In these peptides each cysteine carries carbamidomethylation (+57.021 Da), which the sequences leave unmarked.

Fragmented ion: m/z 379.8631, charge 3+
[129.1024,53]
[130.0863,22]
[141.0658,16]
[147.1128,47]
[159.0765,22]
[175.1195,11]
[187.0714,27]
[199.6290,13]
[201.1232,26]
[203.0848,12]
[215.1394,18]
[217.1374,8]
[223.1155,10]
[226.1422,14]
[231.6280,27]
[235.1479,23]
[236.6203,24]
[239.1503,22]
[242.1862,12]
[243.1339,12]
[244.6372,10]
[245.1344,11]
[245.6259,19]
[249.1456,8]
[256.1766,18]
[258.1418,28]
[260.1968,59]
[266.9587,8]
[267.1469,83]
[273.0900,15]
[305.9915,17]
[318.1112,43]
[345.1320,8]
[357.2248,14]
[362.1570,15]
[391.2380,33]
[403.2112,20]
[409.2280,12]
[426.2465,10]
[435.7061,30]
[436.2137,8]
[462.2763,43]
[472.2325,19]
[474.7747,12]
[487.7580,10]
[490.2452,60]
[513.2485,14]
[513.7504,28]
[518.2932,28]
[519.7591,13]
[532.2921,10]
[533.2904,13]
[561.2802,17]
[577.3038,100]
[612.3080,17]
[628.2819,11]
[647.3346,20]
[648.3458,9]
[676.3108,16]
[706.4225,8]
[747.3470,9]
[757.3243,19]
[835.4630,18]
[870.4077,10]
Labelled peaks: y1 +K at 147.1128, y2 +L at 260.1968, y3 +M at 391.2380, y4 +A at 462.2763, y5 +D at 577.3038, y6 +A at 648.3458, y9(2+) +RM[Oxidation]S at 519.7591, b2 +VR at 256.1766, b3 +M[Oxidation] at 403.2112, b4 +S at 490.2452, b4(2+) at 245.6259, b5 +A at 561.2802, b6 +D at 676.3108, b7 +A at 747.3470, y1-H2O at 129.1024, y1-NH3 at 130.0863, y2-H2O at 242.1862, y9-CH4SO(2+) at 487.7580, b2-NH3 at 239.1503, b4-CH4SO at 426.2465, b4-H2O at 472.2325, b4-H2O(2+) at 236.6203, b6-CH4SO at 612.3080, a5 at 533.2904, DAM internal at 318.1112
Interpretation: VRM[Oxidation]SADAMLK (99%)
Formula: C46H84N14O15S2; Theoretical neutral mass: 1136.5682 Da; Precursor error: -0.6 ppm; Source protein: Troponin I, fast skeletal muscle (TNNI2, P48788); Protein positions: 115-124; Residues the ladder does not order: none

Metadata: Sample: Homo sapiens. Proteins were proteolysed with trypsin. Precursors were fragmented using HCD.